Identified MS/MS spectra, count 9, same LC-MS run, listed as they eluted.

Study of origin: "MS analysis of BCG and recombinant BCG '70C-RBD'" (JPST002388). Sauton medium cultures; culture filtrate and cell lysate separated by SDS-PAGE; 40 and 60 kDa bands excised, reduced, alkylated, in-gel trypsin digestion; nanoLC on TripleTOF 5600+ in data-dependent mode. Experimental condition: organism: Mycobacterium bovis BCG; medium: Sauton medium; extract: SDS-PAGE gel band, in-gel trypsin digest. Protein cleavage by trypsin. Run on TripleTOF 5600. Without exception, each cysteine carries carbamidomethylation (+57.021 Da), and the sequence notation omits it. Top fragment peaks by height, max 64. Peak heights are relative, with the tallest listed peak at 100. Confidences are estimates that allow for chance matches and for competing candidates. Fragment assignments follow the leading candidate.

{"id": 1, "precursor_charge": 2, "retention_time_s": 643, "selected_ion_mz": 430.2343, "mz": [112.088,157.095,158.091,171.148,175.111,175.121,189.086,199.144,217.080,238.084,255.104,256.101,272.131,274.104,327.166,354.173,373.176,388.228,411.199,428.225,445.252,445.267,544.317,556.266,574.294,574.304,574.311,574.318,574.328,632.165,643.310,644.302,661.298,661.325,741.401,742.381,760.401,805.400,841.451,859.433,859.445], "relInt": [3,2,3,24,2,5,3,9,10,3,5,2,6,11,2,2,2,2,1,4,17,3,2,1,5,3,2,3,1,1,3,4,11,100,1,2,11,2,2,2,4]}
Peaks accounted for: {"175.121": "y1", "388.228": "y3", "445.252": "y4", "574.294": "y5", "661.325": "y6", "760.401": "y7", "199.144": "b2", "158.091": "y1-NH3", "428.225": "y4-NH3", "643.310": "y6-H2O", "644.302": "y6-NH3", "742.381": "y7-H2O", "171.148": "a2", "189.086": "int(SE-CO)", "217.080": "int(SE)", "274.104": "int(SEG)", "112.088": "imm R-NH3"}
Interpretation: VVSEGVNR (almost certain)
Modifications: none
Precursor neutral mass: 858.454 Da

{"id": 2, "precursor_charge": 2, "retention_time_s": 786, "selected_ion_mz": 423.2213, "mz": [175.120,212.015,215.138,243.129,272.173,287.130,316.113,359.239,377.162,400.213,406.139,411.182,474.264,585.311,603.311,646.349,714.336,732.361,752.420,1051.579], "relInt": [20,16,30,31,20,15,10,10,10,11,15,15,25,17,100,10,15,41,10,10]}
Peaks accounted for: {"175.120": "y1", "474.264": "y4", "603.311": "y5", "732.361": "y6", "243.129": "b2", "287.130": "y2-NH3", "400.213": "y3-NH3", "714.336": "y6-H2O", "411.182": "b4-H2O", "215.138": "a2", "316.113": "int(EEG)"}
Interpretation: LEEGIER (almost certain)
Modifications: none
Precursor neutral mass: 844.428 Da

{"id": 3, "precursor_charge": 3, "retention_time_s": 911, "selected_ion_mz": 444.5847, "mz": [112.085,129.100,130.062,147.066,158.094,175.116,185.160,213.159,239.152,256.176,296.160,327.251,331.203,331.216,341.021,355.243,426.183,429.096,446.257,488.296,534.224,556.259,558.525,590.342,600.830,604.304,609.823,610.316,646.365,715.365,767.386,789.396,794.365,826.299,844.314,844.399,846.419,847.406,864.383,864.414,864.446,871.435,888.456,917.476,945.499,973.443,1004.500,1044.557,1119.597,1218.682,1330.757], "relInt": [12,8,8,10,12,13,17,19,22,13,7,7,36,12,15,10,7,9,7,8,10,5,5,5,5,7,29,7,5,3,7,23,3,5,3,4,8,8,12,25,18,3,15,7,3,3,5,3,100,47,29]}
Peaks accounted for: {"175.116": "y1", "331.203": "y3", "604.304": "y6", "864.414": "y8", "1119.597": "y10", "1218.682": "y11", "609.823": "y11^2", "213.159": "b2", "158.094": "y1-NH3", "256.176": "y2-H2O", "846.419": "y8-H2O", "847.406": "y8-NH3", "600.830": "y11-H2O^2", "355.243": "int(VVR)", "112.085": "imm R-NH3"}
Interpretation: IVVRPYGTDGVR (almost certain)
Modifications: none
Precursor neutral mass: 1330.732 Da

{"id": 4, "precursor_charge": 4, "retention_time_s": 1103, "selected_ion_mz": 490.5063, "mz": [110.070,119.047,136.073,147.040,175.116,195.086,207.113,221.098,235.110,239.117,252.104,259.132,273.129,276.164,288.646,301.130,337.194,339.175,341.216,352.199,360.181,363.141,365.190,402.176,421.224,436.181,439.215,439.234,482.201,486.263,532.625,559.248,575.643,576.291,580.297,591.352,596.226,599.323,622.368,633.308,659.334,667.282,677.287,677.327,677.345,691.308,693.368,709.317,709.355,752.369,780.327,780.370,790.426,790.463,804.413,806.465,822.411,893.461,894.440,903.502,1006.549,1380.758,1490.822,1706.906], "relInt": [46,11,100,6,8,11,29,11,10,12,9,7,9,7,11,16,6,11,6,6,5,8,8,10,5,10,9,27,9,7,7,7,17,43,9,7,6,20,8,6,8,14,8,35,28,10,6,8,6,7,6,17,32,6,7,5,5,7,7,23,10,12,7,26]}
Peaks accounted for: {"175.116": "y1", "276.164": "y2", "439.234": "y3", "576.291": "y4", "288.646": "y4^2", "677.345": "y5", "339.175": "y5^2", "790.426": "y6", "903.502": "y7", "622.368": "y11^2", "1380.758": "y12", "532.625": "y14^3", "575.643": "y15^3", "599.323": "y16^3", "235.110": "b2", "421.224": "y3-H2O", "659.334": "y5-H2O", "1490.822": "y13-H2O", "1706.906": "y15-H2O", "752.369": "b14-NH3^2", "207.113": "a2", "239.117": "int(TH)", "301.130": "int(HY)", "352.199": "int(ITH)", "402.176": "int(THY)", "482.201": "int(ESQH)", "110.070": "imm H", "136.073": "imm Y"}
Interpretation: YAESQHGGILLITHYTR (almost certain)
Modifications: none
Precursor neutral mass: 1957.996 Da

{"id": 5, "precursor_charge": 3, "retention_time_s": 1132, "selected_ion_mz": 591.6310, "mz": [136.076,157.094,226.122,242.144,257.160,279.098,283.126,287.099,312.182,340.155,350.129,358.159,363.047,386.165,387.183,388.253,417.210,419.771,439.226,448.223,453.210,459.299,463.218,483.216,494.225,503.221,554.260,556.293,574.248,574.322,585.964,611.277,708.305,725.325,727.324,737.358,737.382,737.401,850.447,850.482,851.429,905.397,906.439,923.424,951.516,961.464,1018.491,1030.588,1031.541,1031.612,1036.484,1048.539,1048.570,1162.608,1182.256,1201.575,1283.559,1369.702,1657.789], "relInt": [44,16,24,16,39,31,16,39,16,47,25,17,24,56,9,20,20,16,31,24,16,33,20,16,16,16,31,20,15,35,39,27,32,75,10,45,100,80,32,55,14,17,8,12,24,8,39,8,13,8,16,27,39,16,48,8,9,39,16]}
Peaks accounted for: {"388.253": "y3", "459.299": "y4", "574.322": "y5", "737.382": "y6", "850.482": "y7", "951.516": "y8", "1048.570": "y9", "1162.608": "y10", "386.165": "b5", "483.216": "b6", "554.260": "b7", "611.277": "b8", "725.325": "b9", "923.424": "b11", "257.160": "y2-H2O", "1031.541": "y9-NH3", "1369.702": "y13-H2O", "708.305": "b9-NH3", "905.397": "b11-H2O", "1018.491": "b12-H2O", "585.964": "prec-NH3^3", "279.098": "int(YD)", "287.099": "int(GGGD)", "463.218": "int(LYDA)", "136.076": "imm Y"}
Interpretation: VGGGDPAGNPTLYDAIQK (almost certain)
Modifications: none
Precursor neutral mass: 1771.871 Da

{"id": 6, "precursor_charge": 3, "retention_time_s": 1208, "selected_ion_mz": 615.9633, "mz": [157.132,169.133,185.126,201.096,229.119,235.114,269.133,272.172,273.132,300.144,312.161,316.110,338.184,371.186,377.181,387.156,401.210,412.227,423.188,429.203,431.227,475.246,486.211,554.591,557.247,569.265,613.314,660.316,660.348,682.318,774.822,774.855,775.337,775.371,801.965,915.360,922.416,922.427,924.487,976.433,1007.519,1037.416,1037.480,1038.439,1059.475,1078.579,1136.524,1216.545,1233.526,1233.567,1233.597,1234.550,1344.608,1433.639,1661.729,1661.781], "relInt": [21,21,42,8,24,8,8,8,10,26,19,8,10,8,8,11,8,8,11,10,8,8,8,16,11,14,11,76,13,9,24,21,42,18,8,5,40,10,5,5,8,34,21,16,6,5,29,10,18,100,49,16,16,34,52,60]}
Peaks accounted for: {"338.184": "y2", "475.246": "y3", "660.316": "y5", "775.337": "y6", "922.416": "y7", "1136.524": "y9", "1233.567": "y10", "1433.639": "y12", "1661.781": "y14", "554.591": "y14^3", "185.126": "b2", "613.314": "b6", "1216.545": "y10-NH3", "1344.608": "y11-H2O", "157.132": "a2", "229.119": "int(LD)", "486.211": "int(GQHY)"}
Interpretation: ALLDAEPVDFDGQHYR (almost certain)
Modifications: none
Precursor neutral mass: 1844.868 Da

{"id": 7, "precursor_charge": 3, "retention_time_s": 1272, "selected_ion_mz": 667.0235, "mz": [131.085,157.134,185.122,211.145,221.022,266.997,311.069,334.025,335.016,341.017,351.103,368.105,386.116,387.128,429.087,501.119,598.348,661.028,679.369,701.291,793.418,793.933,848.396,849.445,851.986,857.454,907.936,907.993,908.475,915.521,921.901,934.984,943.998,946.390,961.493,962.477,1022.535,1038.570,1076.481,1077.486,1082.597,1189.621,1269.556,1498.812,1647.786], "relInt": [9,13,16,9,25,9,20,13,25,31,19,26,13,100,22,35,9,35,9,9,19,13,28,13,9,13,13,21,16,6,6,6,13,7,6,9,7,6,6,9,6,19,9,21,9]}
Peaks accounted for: {"848.396": "y7", "961.493": "y8", "1498.812": "y13", "793.418": "y14^2", "857.454": "y15^2", "1038.570": "b10", "934.984": "y17-NH3^2", "157.134": "a2", "661.028": "prec-H2O^3"}
Interpretation: LATQSPLVLDLAEEDEKK (highly likely)
Modifications: none
Precursor neutral mass: 1998.049 Da

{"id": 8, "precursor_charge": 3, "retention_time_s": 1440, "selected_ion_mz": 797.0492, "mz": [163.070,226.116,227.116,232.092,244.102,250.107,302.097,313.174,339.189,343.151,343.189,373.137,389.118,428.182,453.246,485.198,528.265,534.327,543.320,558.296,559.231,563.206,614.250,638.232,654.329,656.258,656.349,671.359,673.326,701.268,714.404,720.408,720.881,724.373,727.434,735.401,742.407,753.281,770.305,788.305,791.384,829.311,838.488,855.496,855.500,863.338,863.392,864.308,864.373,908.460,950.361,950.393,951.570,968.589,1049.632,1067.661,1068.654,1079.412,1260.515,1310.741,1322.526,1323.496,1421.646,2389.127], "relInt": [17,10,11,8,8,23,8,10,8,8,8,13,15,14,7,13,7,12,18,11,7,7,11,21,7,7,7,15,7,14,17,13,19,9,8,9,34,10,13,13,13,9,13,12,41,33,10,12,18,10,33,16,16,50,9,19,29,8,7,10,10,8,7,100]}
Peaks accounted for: {"163.070": "y2", "250.107": "y3", "638.232": "y7", "863.338": "y9", "950.361": "y10", "1079.412": "y11", "1322.526": "y13", "543.320": "b6", "742.407": "b8", "855.496": "b9", "968.589": "b10", "1067.661": "b11", "1310.741": "b13", "232.092": "y3-H2O", "838.488": "b9-NH3", "951.570": "b10-NH3", "1049.632": "b11-H2O", "791.384": "prec-NH3^3", "373.137": "int(DQE)", "428.182": "int(PQSD)", "485.198": "int(PQSDG)"}
Interpretation: ITGSALQALLVDQESPQSDGESSG (highly likely)
Modifications: none
Precursor neutral mass: 2388.126 Da

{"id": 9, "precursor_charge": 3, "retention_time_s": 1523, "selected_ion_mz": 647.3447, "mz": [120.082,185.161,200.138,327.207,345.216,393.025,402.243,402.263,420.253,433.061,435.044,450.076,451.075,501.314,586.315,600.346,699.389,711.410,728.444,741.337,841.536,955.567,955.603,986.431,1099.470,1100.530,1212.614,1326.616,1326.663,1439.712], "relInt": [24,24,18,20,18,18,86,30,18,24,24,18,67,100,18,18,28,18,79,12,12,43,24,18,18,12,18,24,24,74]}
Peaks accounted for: {"402.243": "y4", "501.314": "y5", "728.444": "y7", "841.536": "y8", "955.567": "y10", "600.346": "y12^2", "327.207": "b4", "741.337": "b8", "1326.616": "b14", "1439.712": "b15", "711.410": "y7-NH3", "120.082": "imm F"}
Interpretation: VLGGPSDDPFGGLNLVGGLR (highly likely)
Modifications: none
Precursor neutral mass: 1939.012 Da